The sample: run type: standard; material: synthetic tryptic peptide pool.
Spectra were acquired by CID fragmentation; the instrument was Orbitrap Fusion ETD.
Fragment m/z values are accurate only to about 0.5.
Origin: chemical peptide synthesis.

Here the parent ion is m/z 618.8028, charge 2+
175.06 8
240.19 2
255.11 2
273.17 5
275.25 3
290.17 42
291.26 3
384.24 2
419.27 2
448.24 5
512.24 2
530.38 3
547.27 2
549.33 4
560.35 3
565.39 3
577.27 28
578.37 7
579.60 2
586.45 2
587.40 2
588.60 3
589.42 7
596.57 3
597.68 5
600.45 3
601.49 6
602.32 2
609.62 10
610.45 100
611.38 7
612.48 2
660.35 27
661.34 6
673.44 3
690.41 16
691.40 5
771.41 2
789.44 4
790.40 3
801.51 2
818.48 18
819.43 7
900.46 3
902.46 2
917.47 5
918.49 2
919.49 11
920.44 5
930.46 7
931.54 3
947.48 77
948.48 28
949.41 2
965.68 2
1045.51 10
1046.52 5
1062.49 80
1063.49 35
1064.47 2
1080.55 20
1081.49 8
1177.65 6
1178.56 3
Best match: RYQEIQEDR - almost certain
Mods: none
Elemental formula: C51H81N17O19
Precursor error: +1.3 ppm
Bonds covered: 8 of 8
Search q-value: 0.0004
Explained peaks: 1062.49 -> b8; 947.48 -> b7; 290.17 -> y2; 1063.49 -> b8 isotope; 948.48 -> b7 isotope; 577.27 -> b4; 660.35 -> y5; 1080.55 -> y8; 818.48 -> b6; 690.41 -> b5; 919.49 -> a7; 609.62 -> prec-H2O++; 1045.51 -> b8-NH3; 175.06 -> y1; 1081.49 -> y8 isotope; 578.37 -> b4 isotope; 819.43 -> b6 isotope; 930.46 -> b7-NH3; 661.34 -> y5 isotope; 273.17 -> y2-NH3; 1046.52 -> b8-NH3 isotope; 917.47 -> y7; 691.40 -> b5 isotope; 448.24 -> b3; 789.44 -> y6; 549.33 -> a4; 560.35 -> b4-NH3; 900.46 -> y7-NH3; 931.54 -> b7-NH3 isotope; 673.44 -> b5-NH3; 918.49 -> y7 isotope; 547.27 -> y4; 419.27 -> y3; 771.41 -> y6-H2O